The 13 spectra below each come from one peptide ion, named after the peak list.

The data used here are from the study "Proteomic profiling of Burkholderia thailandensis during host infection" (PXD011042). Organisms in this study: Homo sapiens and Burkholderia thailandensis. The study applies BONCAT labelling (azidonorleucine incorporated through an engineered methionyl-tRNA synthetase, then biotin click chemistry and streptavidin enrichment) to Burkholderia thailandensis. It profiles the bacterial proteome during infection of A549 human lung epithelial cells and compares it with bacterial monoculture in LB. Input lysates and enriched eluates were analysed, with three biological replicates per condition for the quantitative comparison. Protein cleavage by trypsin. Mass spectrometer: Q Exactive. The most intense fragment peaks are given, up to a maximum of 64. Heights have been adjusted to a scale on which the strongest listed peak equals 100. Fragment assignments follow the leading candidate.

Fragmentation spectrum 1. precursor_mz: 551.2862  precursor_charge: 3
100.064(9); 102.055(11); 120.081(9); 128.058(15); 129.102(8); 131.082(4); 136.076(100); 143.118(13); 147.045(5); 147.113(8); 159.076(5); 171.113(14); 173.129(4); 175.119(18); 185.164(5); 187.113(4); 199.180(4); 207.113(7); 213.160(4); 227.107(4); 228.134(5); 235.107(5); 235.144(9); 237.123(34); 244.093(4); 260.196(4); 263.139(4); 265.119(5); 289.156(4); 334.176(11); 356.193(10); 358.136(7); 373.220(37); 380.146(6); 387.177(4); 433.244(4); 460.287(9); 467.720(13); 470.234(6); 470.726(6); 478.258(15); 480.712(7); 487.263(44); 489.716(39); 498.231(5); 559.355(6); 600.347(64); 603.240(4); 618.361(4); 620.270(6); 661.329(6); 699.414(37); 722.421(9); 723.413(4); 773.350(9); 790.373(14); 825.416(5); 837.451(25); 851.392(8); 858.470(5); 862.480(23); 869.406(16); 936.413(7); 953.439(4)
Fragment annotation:
175.119,y1 +R
373.220,y3 +PT
187.113,y3^2
487.263,y4 +N
600.347,y5 +L
699.414,y6 +V
862.480,y7 +Y
171.113,b2 +VA
334.176,b3 +Y
433.244,b4 +V
661.329,b6 +NN
790.373,b7 +E
953.439,b8 +Y
356.193,y3-NH3
470.234,y4-NH3
773.350,b7-NH3
936.413,b8-NH3
143.118,a2
185.164,VL-CO internal
207.113,AY-CO internal
213.160,VL internal
228.134,LN internal
235.107,AY internal
235.144,YV-CO internal
244.093,NE internal
263.139,YV internal
358.136,NNE internal
102.055,imm. E
136.076,imm. Y
Possible identities: {"VAYVNNEYVLNPTR": "near certain, 99%"}
Theoretical neutral mass: 1650.8366 Da
Bond coverage: 10 of 13
From protein: Polyribonucleotide nucleotidyltransferase (pnp, Q2SZN9)
Neutral mass: 1650.837 Da

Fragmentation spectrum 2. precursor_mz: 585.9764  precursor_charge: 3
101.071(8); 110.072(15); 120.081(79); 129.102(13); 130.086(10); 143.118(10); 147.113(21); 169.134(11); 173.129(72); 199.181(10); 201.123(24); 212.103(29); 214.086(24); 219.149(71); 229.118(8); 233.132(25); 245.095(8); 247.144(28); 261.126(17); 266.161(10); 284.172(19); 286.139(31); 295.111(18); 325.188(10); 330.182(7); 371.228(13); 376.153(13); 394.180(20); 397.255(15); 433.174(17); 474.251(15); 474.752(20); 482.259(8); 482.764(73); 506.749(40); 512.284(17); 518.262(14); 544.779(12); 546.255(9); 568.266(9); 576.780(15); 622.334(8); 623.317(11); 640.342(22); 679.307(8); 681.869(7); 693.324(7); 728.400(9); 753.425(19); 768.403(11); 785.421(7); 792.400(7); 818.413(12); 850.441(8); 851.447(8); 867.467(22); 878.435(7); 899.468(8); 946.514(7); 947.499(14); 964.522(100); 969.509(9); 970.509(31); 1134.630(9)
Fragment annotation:
147.113,y1 +K
284.172,y2 +H
397.255,y3 +L
512.284,y4 +D
640.342,y5 +Q
753.425,y6 +L
867.467,y7 +N
964.522,y8 +P
482.764,y8^2
1134.630,y10 +GL
681.869,y12^2 +LD
247.144,b2 +VF
394.180,b3 +M[+15.9949]
679.307,b6 +LDG
792.400,b7 +L
129.102,y1-H2O
130.086,y1-NH3
266.161,y2-H2O
622.334,y5-H2O
623.317,y5-NH3
850.441,y7-NH3
946.514,y8-H2O
947.499,y8-NH3
474.251,y8-NH3^2
330.182,b3-CH4SO
728.400,b7-CH4SO
219.149,a2
201.123,LD-CO internal
212.103,PN internal
229.118,LD internal
233.132,M[+15.9949]L-CO internal
261.126,M[+15.9949]L internal
286.139,LDG internal
295.111,FM[+15.9949] internal
325.188,LPN internal
376.153,M[+15.9949]LD internal
433.174,M[+15.9949]LDG internal
101.071,imm. Q
110.072,imm. H
120.081,imm. F
851.447,y7-NH3 13C
Possible identities: {"VFM[+15.9949]LDGLPNLQDLHK": "near certain, 99%"}
Theoretical neutral mass: 1754.9025 Da
Bond coverage: 12 of 14
From protein: Bacterioferritin (bfr, A0AAW9CXP3)
Neutral mass: 1754.907 Da

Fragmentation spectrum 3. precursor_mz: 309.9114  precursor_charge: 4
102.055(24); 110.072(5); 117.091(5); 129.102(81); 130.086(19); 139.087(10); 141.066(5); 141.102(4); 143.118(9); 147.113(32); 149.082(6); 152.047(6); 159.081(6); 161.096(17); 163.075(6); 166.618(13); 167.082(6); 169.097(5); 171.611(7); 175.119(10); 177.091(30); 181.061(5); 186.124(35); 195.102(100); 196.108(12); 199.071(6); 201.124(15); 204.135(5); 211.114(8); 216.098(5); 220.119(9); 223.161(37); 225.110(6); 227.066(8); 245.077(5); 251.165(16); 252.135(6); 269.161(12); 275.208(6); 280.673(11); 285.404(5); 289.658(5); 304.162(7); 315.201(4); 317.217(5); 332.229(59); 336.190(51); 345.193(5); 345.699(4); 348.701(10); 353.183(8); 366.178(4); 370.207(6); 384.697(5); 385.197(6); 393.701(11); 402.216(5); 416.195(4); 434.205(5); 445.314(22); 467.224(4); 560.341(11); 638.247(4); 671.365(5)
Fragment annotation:
147.113,y1 +K
275.208,y2 +K
332.229,y3 +G
166.618,y3^2
445.314,y4 +L
223.161,y4^2
560.341,y5 +D
280.673,y5^2
345.193,y6^2 +E
402.216,y7^2 +N
167.082,b3^2 +M[+15.9949]KG
434.205,b4 +T
129.102,y1-H2O
130.086,y1-NH3
315.201,y3-NH3
671.365,y6-H2O
336.190,y6-H2O^2
393.701,y7-NH3^2
269.161,b3-CH4SO
370.207,b4-CH4SO
416.195,b4-H2O
102.055,imm. E
Possible identities: {"M[+15.9949]KGTNEDLGKK": "near certain, 99%"}
Theoretical neutral mass: 1235.6180 Da
Bond coverage: 8 of 10
From protein: Succinate--CoA ligase [ADP-forming] subunit beta (sucC, Q2T0U7)
Neutral mass: 1235.616 Da

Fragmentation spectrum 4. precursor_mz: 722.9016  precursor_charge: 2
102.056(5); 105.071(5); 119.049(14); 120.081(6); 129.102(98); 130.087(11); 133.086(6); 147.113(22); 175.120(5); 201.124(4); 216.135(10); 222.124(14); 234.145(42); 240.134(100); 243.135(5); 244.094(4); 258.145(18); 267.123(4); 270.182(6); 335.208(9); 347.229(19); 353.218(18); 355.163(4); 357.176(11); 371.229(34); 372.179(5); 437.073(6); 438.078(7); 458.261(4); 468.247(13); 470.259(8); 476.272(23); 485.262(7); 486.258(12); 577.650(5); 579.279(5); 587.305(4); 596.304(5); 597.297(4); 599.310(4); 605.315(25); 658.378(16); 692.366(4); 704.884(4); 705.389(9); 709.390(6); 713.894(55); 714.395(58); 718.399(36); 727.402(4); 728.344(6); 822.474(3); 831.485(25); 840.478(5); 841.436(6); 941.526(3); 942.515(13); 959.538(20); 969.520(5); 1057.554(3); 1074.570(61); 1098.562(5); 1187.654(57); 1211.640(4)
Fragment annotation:
147.113,y1 +K
234.145,y2 +S
347.229,y3 +L
476.272,y4 +E
605.315,y5 +E
718.399,y6 +L
831.485,y7 +L
959.538,y8 +Q
1074.570,y9 +D
1187.654,y10 +I
658.378,y11^2 +K
258.145,b2 +EK
371.229,b3 +I
486.258,b4 +D
727.402,b6 +QL
840.478,b7 +L
969.520,b8 +E
485.262,b8^2
1098.562,b9 +E
129.102,y1-H2O
130.087,y1-NH3
216.135,y2-H2O
458.261,y4-H2O
587.305,y5-H2O
941.526,y8-H2O
942.515,y8-NH3
240.134,b2-H2O
353.218,b3-H2O
468.247,b4-H2O
596.304,b5-H2O
709.390,b6-H2O
822.474,b7-H2O
102.056,a1
713.894,p-H2O^2
201.124,LS internal
243.135,LE internal
244.094,DQ internal
357.176,IDQ internal
372.179,LEE internal
470.259,IDQL internal
714.395,p-H2O^2 13C
Possible identities: {"EKIDQLLEELSK": "near certain, 99%"}
Theoretical neutral mass: 1443.7821 Da
Bond coverage: 11 of 11
From protein: NADH-quinone oxidoreductase, E subunit (nuoE, A0AAW9CXQ9)
Neutral mass: 1443.789 Da

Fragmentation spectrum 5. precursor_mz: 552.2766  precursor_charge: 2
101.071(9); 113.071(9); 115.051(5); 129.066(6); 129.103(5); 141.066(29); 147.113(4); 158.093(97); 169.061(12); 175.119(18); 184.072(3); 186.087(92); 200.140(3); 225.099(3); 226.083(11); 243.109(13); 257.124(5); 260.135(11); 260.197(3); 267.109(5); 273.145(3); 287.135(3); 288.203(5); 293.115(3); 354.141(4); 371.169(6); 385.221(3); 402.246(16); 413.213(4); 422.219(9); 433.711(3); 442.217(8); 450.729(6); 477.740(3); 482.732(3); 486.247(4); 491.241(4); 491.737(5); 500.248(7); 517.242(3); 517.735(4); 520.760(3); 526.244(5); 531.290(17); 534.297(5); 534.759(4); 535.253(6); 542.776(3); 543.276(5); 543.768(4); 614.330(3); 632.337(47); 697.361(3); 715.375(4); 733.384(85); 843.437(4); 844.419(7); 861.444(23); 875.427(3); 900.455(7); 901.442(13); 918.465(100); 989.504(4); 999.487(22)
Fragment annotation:
175.119,y1 +R
288.203,y2 +L
402.246,y3 +N
531.290,y4 +E
632.337,y5 +T
733.384,y6 +T
861.444,y7 +Q
918.465,y8 +G
989.504,y9 +A
186.087,b2 +NA
243.109,b3 +G
371.169,b4 +Q
385.221,y3-NH3
614.330,y5-H2O
715.375,y6-H2O
843.437,y7-H2O
844.419,y7-NH3
422.219,y7-H2O^2
900.455,y8-H2O
901.442,y8-NH3
450.729,y8-H2O^2
486.247,y9-H2O^2
169.061,b2-NH3
225.099,b3-H2O
226.083,b3-NH3
354.141,b4-NH3
158.093,a2
543.276,p-H2O^2
543.768,p-NH3^2
129.066,AG internal
257.124,AGQ internal
287.135,GQT internal
101.071,imm. Q
Possible identities: {"NAGQTTENLR": "near certain, 99%"}
Theoretical neutral mass: 1102.5367 Da
Bond coverage: 9 of 9
From protein: RNA polymerase-binding transcription factor DksA (dksA, A0AAW9CXC8)
Neutral mass: 1102.539 Da

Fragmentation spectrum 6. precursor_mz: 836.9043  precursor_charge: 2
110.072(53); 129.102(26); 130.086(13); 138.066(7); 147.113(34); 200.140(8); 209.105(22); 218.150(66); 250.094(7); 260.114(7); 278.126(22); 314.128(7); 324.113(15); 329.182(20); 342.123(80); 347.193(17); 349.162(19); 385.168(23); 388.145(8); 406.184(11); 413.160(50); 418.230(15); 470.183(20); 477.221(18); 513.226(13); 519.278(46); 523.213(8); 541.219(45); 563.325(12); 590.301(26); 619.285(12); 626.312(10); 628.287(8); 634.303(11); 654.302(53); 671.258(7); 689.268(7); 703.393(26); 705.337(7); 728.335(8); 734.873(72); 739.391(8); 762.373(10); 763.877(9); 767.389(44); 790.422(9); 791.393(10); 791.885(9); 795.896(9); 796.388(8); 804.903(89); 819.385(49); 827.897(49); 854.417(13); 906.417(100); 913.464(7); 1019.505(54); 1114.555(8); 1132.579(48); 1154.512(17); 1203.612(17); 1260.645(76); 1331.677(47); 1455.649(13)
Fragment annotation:
147.113,y1 +K
218.150,y2 +A
347.193,y3 +E
418.230,y4 +A
519.278,y5 +T
634.303,y6 +D
705.337,y7 +A
762.373,y8 +G
819.385,y9 +G
906.417,y10 +S
1019.505,y11 +I
1132.579,y12 +L
1203.612,y13 +A
1260.645,y14 +G
1331.677,y15 +A
734.873,y16^2 +H
342.123,b3 +M[+15.9949]GH
413.160,b4 +A
470.183,b5 +G
541.219,b6 +A
654.302,b7 +L
767.389,b8 +I
854.417,b9 +S
1154.512,b13
628.287,b14^2 +T
1455.649,b16 +AE
728.335,b16^2
129.102,y1-H2O
130.086,y1-NH3
200.140,y2-H2O
329.182,y3-H2O
278.126,b3-CH4SO
324.113,b3-H2O
349.162,b4-CH4SO
406.184,b5-CH4SO
477.221,b6-CH4SO
523.213,b6-H2O
590.301,b7-CH4SO
703.393,b8-CH4SO
790.422,b9-CH4SO
619.285,b14-H2O^2
314.128,a3
385.168,a4
513.226,a6
626.312,a7
739.391,a8
804.903,p-CH4SO^2
827.897,p-H2O^2
209.105,HA internal
110.072,imm. H
Possible identities: {"M[+15.9949]GHAGALISGGADTAEAK": "near certain, 98%"}
Theoretical neutral mass: 1671.7886 Da
Bond coverage: 16 of 17
From protein: Succinate--CoA ligase [ADP-forming] subunit alpha (sucD, A0AAW9CY22)
Neutral mass: 1671.794 Da

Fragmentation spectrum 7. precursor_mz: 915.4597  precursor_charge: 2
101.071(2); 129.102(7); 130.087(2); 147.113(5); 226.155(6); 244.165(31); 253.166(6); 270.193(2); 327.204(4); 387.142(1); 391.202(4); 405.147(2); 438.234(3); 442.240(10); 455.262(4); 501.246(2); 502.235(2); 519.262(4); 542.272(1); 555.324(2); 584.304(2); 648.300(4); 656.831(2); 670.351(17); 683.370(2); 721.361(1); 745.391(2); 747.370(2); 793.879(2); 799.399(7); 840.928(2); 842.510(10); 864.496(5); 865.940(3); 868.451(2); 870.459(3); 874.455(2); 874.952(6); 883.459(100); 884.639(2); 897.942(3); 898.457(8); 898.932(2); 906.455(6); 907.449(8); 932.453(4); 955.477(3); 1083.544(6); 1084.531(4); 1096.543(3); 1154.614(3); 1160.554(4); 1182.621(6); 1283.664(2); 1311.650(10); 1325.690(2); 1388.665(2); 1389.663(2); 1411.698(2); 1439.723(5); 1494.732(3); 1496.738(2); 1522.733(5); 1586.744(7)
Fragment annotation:
147.113,y1 +K
244.165,y2 +P
391.202,y3 +M[+15.9949]
519.262,y4 +Q
648.300,y5 +E
747.370,y6 +V
932.453,y8 +GQ
1160.554,y10 +EV
1388.665,y12 +LD
270.193,b2 +LR
442.240,b4 +GD
555.324,b5 +L
670.351,b6 +D
799.399,b7 +E
898.457,b8 +V
955.477,b9 +G
1083.544,b10 +Q
542.272,b10^2
1182.621,b11 +V
1311.650,b12 +E
1439.723,b13 +Q
1586.744,b14 +M[+15.9949]
793.879,b14^2
129.102,y1-H2O
130.087,y1-NH3
226.155,y2-H2O
327.204,y3-CH4SO
455.262,y4-CH4SO
501.246,y4-H2O
502.235,y4-NH3
584.304,y5-CH4SO
683.370,y6-CH4SO
868.451,y8-CH4SO
253.166,b2-NH3
1154.614,a11
1283.664,a12
883.459,p-CH4SO^2
906.455,p-H2O^2
101.071,imm. Q
1389.663,y12 13C
Possible identities: {"LRGDLDEVGQVEQM[+15.9949]PK": "near certain, 99%"}
Theoretical neutral mass: 1828.8989 Da
Bond coverage: 13 of 15
From protein: Translation initiation factor IF-3 (infC, A0AAW9D4B4)
Neutral mass: 1828.905 Da

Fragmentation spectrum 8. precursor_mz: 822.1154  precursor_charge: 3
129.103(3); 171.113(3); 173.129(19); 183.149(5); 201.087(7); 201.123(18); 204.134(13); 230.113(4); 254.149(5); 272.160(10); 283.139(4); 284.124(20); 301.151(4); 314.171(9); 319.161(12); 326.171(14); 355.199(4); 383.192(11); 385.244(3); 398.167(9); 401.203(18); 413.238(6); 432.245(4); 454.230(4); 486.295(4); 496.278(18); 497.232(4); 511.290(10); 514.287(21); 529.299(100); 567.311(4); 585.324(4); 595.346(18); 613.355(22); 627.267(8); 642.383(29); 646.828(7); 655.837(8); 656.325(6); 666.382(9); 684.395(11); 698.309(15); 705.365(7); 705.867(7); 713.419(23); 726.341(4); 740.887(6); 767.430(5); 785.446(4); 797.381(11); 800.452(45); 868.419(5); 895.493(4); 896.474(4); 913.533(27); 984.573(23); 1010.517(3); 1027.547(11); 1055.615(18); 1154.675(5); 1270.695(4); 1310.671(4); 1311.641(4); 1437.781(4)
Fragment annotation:
204.134,y2 +GK
319.161,y3 +D
432.245,y4 +L
529.299,y5 +P
642.383,y6 +L
713.419,y7 +A
800.452,y8 +S
913.533,y9 +L
984.573,y10 +A
1055.615,y11 +A
1154.675,y12 +V
1437.781,y15 +PAD
201.123,b2 +TV
272.160,b3 +A
401.203,b4 +E
514.287,b5 +L
613.355,b6 +V
684.395,b7 +A
785.446,b8 +T
1027.547,b10 +QN
1310.671,b13 +PAD
129.103,y1-H2O
301.151,y3-H2O
511.290,y5-H2O
254.149,b3-H2O
383.192,b4-H2O
496.278,b5-H2O
595.346,b6-H2O
666.382,b7-H2O
767.430,b8-H2O
895.493,b9-H2O
896.474,b9-NH3
1010.517,b10-NH3
173.129,a2
486.295,a5
171.113,VA internal
201.087,AE internal
230.113,TQ internal
283.139,NPA internal
284.124,PAD internal
314.171,AEL internal
326.171,PLD internal
385.244,LVAT internal
398.167,NPAD internal
413.238,VAEL internal
454.230,PADVA internal
Possible identities: {"TVAELVATQNPADVAALSALPLDGK": "near certain, 99%"}
Theoretical neutral mass: 2463.3221 Da
Bond coverage: 19 of 24
From protein: Elongation factor Ts (tsf, Q2SWZ7)
Neutral mass: 2463.324 Da

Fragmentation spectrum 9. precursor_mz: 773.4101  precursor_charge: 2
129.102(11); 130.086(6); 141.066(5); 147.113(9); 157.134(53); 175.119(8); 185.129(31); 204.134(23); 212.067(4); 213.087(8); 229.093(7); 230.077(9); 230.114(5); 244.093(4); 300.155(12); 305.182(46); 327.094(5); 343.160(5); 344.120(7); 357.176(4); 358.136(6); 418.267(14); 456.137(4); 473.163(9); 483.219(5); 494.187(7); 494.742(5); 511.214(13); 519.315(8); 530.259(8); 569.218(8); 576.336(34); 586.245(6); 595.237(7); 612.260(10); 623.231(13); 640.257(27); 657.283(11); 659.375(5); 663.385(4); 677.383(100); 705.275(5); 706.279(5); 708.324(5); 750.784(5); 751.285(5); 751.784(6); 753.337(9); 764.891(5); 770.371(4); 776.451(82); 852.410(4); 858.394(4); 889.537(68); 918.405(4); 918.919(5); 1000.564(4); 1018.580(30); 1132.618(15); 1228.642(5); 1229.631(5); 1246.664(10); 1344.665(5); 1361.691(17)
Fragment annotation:
147.113,y1 +K
204.134,y2 +G
305.182,y3 +T
418.267,y4 +I
519.315,y5 +T
576.336,y6 +G
677.383,y7 +T
776.451,y8 +V
889.537,y9 +L
1018.580,y10 +E
1132.618,y11 +N
1246.664,y12 +N
1361.691,y13 +D
185.129,b2 +AL
300.155,b3 +D
657.283,b6 +NNE
770.371,b7 +L
129.102,y1-H2O
130.086,y1-NH3
659.375,y7-H2O
1000.564,y10-H2O
1228.642,y12-H2O
1229.631,y12-NH3
1344.665,y13-NH3
511.214,b5-NH3
640.257,b6-NH3
753.337,b7-NH3
852.410,b8-NH3
157.134,a2
764.891,p-NH3^2
229.093,NN internal
230.077,DN internal
244.093,NE internal
343.160,LDN internal
344.120,DNN internal
357.176,NEL internal
358.136,NNE internal
473.163,DNNE internal
Possible identities: {"ALDNNELVTGTITGK": "near certain, 99%"}
Theoretical neutral mass: 1544.8046 Da
Bond coverage: 13 of 14
From protein: 30S ribosomal protein S1 (rpsA, A0AAW9CY54)
Neutral mass: 1544.806 Da

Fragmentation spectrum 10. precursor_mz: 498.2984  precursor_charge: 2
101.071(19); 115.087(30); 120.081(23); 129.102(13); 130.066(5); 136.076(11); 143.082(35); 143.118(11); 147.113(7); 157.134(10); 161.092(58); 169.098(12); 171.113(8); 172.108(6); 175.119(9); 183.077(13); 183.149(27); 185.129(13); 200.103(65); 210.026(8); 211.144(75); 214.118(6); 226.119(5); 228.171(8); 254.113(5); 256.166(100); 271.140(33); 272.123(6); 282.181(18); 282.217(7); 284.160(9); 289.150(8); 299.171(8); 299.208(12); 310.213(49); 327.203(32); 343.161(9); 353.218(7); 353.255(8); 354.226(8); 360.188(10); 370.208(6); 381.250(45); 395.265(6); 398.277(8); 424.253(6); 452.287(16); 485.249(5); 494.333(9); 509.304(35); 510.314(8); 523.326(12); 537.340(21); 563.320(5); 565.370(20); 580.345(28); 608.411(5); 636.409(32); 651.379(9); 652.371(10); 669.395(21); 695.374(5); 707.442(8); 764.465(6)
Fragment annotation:
161.092,y2 +AA
289.150,y3 +Q
360.188,y4 +A
669.395,y7 +PLV
143.082,b2 +AA
256.166,b3 +L
327.203,b4 +A
424.253,b5 +P
537.340,b6 +L
636.409,b7 +V
707.442,b8 +A
271.140,y3-H2O
272.123,y3-NH3
343.161,y4-NH3
652.371,y7-NH3
115.087,a2
228.171,a3
299.208,a4
608.411,a7
282.181,LAP internal
299.171,VAQ internal
310.213,PLV internal
353.218,ALAP internal
370.208,VAQA internal
381.250,APLV internal
395.265,LAPL internal
580.345,PLVAQA internal
101.071,imm. Q
Possible identities: {"AALAPLVAQAA": "near certain, 99%"}
Theoretical neutral mass: 994.5811 Da
Bond coverage: 8 of 10
From protein: Thioesterase-like superfamily protein (C7S16_0315, A0AAW9D271)
Neutral mass: 994.582 Da

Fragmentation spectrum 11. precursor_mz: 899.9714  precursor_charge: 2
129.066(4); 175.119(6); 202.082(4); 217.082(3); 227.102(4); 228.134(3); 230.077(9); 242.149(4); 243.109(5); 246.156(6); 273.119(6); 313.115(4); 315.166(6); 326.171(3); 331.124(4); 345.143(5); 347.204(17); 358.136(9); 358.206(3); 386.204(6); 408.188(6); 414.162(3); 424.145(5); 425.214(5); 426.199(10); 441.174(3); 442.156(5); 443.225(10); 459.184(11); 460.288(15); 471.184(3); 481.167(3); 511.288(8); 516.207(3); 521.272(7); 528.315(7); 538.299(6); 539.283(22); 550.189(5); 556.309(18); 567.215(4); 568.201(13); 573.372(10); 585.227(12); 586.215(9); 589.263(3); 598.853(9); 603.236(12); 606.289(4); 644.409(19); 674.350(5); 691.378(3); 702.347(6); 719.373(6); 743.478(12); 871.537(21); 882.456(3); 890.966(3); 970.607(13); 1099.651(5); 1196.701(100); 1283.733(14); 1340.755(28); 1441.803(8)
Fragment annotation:
175.119,y1 +R
246.156,y2 +A
347.204,y3 +T
460.288,y4 +L
573.372,y5 +L
644.409,y6 +A
743.478,y7 +V
871.537,y8 +Q
970.607,y9 +V
1099.651,y10 +E
1196.701,y11 +P
598.853,y11^2
1283.733,y12 +S
1340.755,y13 +G
1441.803,y14 +T
129.066,b2 +GA
243.109,b3 +N
358.136,b4 +D
459.184,b5 +T
516.207,b6 +G
603.236,b7 +S
441.174,b5-H2O
442.156,b5-NH3
585.227,b7-H2O
586.215,b7-NH3
890.966,p-H2O^2
202.082,ND-CO internal
217.082,DT internal
227.102,PE internal
228.134,VQ internal
230.077,ND internal
313.115,NDT-H2O internal
326.171,PEV internal
331.124,NDT internal
Possible identities: {"GANDTGSPEVQVALLTAR": "near certain, 99%"}
Theoretical neutral mass: 1797.9221 Da
Bond coverage: 16 of 17
From protein: Small ribosomal subunit protein uS15 (rpsO, Q2SZP0)
Neutral mass: 1797.928 Da

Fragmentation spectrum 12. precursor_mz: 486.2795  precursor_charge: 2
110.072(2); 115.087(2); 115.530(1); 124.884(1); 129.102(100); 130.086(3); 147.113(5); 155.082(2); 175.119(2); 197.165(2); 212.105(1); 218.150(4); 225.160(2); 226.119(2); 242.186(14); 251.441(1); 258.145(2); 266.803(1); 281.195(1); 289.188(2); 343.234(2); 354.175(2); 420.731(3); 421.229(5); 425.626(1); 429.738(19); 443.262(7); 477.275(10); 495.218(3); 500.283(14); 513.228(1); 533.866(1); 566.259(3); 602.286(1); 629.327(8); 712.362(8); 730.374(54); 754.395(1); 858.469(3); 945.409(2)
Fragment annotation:
147.113,y1 +K
218.150,y2 +A
289.188,y3 +A
443.262,y5 +PG
500.283,y6 +G
629.327,y7 +E
730.374,y8 +T
858.469,y9 +K
429.738,y9^2
242.186,b2 +IK
343.234,b3 +T
129.102,y1-H2O
130.086,y1-NH3
712.362,y8-H2O
420.731,y9-H2O^2
421.229,y9-NH3^2
225.160,b2-NH3
477.275,p-H2O^2
155.082,GP internal
212.105,GPG internal
226.119,PGA internal
Possible identities: {"IKTEGPGAAK": "near certain, 99%"}
Theoretical neutral mass: 970.5447 Da
Bond coverage: 8 of 9
From protein: Efflux transporter, RND family, MFP subunit (C7S16_2767, A0AAW9CZ21)
Neutral mass: 970.544 Da

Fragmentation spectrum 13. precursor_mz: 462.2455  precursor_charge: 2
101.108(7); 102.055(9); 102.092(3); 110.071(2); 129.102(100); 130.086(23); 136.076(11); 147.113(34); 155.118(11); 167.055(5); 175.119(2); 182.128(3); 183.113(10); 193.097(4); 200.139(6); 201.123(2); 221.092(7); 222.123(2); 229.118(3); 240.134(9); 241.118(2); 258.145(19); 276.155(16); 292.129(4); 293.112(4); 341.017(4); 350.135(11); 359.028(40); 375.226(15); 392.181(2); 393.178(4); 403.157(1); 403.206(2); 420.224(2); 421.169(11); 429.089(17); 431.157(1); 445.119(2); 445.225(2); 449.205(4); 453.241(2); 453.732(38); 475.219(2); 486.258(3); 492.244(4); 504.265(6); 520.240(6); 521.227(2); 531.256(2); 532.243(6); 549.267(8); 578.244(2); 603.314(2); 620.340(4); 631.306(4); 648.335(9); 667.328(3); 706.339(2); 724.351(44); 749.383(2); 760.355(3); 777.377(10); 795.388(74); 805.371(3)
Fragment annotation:
147.113,y1 +K
276.155,y2 +E
375.226,y3 +V
504.265,y4 +E
667.328,y5 +Y
724.351,y6 +G
795.388,y7 +A
200.139,b2 +KA
420.224,b4 +GY
549.267,b5 +E
648.335,b6 +V
777.377,b7 +E
129.102,y1-H2O
130.086,y1-NH3
258.145,y2-H2O
486.258,y4-H2O
706.339,y6-H2O
182.128,b2-H2O
183.113,b2-NH3
240.134,b3-NH3
531.256,b5-H2O
532.243,b5-NH3
631.306,b6-NH3
760.355,b7-NH3
101.108,a1
620.340,a6
749.383,a7
453.241,p-H2O^2
453.732,p-NH3^2
193.097,GY-CO internal
201.123,EV-CO internal
221.092,GY internal
229.118,EV internal
292.129,AGY internal
293.112,YE internal
350.135,GYE internal
392.181,YEV internal
421.169,AGYE internal
449.205,GYEV internal
521.227,YEVE internal
102.055,imm. E
136.076,imm. Y
Possible identities: {"KAGYEVEK": "near certain, 99%"}
Theoretical neutral mass: 922.4760 Da
Bond coverage: 7 of 7
From protein: Large ribosomal subunit protein bL9 (rplI, Q2SWJ6)
Neutral mass: 922.476 Da